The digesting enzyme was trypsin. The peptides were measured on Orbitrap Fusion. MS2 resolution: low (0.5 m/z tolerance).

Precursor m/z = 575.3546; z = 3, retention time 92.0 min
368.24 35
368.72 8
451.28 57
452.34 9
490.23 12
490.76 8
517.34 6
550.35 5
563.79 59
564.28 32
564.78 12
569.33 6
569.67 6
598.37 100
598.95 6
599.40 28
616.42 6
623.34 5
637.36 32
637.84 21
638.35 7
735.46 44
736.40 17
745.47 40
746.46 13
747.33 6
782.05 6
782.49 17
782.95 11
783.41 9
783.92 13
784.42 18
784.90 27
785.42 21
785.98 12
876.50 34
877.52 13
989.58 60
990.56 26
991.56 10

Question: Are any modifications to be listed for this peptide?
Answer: Yes (a TMTpro tag on the N-terminus and a TMTpro tag on K9).

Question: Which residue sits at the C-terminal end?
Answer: K, lysine.

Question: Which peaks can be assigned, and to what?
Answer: 451.28 y_1; 598.37 y_2; 735.46 y_3; 368.24 y_3^2; 490.23 y_5^2; 517.34 b_2; 616.42 b_3; 745.47 b_4; 876.50 b_5; 989.58 b_6; 563.79 b_7^2; 637.36 b_8^2; 569.67 prec-18^3; 452.34 y_1 iso1; 736.40 y_3 iso1; 746.46 b_4 iso1; 877.52 b_5 iso1; 990.56 b_6 iso1

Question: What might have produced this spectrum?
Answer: (tmtpro)-VIVEMIHFK(tmtpro)
Posterior probability: 99%

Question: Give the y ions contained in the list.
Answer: y1, y2, y3 and y5.

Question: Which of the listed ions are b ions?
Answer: b2, b3, b4, b5, b6, b7 and b8.

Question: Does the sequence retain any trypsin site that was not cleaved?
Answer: None.

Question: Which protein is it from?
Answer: Stanniocalcin-2 (STC2, F6WDI3), residues 155 to 163.